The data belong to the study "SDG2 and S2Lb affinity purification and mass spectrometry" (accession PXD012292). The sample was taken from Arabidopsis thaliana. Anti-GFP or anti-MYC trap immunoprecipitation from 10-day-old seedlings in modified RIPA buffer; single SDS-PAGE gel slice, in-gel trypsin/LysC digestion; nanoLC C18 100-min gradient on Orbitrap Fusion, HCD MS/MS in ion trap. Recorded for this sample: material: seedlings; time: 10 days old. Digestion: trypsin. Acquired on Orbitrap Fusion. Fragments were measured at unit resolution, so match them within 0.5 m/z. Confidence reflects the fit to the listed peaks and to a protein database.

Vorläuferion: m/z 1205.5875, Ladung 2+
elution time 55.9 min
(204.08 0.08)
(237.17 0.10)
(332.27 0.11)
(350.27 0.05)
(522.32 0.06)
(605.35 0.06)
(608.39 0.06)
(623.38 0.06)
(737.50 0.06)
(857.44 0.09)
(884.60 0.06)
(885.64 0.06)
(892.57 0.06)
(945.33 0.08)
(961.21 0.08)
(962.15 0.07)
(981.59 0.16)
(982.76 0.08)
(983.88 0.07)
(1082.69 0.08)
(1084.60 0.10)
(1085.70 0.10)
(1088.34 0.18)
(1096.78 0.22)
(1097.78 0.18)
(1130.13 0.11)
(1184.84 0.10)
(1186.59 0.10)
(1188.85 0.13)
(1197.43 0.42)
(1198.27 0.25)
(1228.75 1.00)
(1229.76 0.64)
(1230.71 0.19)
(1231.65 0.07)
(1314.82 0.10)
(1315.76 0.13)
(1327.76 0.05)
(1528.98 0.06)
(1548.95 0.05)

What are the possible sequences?
VHLGDTPHNLTEPDFEYLGQK
How sure: confident, 99%

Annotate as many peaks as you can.
mz,ion
237.17,b2
332.27,y3 or b3-H2O
350.27,b3
522.32,b5
605.35,b6-H2O
608.39,y5
623.38,b6
737.50,y6
857.44,b8
884.60,y7
945.33,y16²⁺
981.59,y8-H2O
982.76,y8-H2O+i
1084.60,b10
1096.78,y9
1097.78,y9+i
1314.82,b12

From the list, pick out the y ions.
y5, y6, y7, y9 and y16.

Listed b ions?
b2, b3, b5, b6, b8, b10 and b12.

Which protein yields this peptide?
Protein SUPPRESSOR OF K(+) TRANSPORT GROWTH DEFECT 1 (SKD1, Q9ZNT0), residues 310 to 330.